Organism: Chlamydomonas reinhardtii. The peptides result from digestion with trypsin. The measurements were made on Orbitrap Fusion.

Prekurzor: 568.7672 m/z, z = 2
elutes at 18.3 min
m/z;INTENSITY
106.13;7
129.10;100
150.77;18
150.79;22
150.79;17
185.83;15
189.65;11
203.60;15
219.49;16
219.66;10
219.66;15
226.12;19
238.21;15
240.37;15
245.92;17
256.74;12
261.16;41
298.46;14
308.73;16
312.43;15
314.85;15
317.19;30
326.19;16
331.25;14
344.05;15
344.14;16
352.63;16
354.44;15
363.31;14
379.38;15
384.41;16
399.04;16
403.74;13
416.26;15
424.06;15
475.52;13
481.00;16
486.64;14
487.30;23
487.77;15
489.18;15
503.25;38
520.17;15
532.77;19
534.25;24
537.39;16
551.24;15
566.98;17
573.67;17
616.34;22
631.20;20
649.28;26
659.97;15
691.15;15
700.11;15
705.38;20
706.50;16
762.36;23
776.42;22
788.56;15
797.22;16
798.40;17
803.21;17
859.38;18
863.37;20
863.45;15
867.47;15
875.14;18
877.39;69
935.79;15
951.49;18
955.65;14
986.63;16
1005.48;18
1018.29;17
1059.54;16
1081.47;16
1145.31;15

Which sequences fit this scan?
MKDLDGTDNK
Confidence: 99%

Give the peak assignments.
129.10: y1-H2O; 877.39: y8; 261.16: y2; 503.25: y9 2+; 649.28: y6; 534.25: y5; 762.36: y7; 859.38: y8-H2O; 1005.48: y9
Likely interfering peptide: EEGGM[+15.9949]EAVAAR (2+, m/z 568.26): 317.19: y3; 416.26: y4; 487.30: y5; 520.17: b5; 616.34: y6